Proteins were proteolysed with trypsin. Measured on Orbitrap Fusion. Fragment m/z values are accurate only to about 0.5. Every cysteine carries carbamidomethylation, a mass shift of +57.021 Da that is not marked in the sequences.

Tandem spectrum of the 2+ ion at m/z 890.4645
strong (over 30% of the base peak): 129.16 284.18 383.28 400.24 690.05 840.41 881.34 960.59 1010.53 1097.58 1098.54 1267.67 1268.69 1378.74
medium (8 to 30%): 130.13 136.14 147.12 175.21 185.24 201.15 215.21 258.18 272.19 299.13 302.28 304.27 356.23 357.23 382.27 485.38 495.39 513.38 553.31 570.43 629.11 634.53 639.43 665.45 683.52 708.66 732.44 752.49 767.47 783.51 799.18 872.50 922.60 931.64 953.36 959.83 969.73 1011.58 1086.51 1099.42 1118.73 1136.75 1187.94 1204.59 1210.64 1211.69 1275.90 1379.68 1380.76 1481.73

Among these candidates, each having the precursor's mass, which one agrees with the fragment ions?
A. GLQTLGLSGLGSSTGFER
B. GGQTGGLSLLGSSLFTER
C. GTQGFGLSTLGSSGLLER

Option: A; peptide: GLQTLGLSGLGSSTGFER. The b and y ions that match come to 17 for A, 6 for B and 3 for C.

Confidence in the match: almost certain, 99%
Fragment ions:
175.21 → y1+
304.27 → y2+
783.51 → y7+
840.41 → y8+
953.36 → y9+
1010.53 → y10+
1097.58 → y11+
1210.64 → y12+
1267.67 → y13+
634.53 → y13++
1380.76 → y14+
1481.73 → y15+
299.13 → b3+
400.24 → b4+
513.38 → b5+
570.43 → b6+
683.52 → b7+
382.27 → b4-H2O+
383.28 → b4-NH3+
495.39 → b5-H2O+
553.31 → b6-NH3+
665.45 → b7-H2O+
752.49 → b8-H2O+
922.60 → b10-H2O+
485.38 → a5+
881.34 → prec-H2O++
1011.58 → y10+ M+1
1098.54 → y11+ M+1
1211.69 → y12+ M+1
1268.69 → y13+ M+1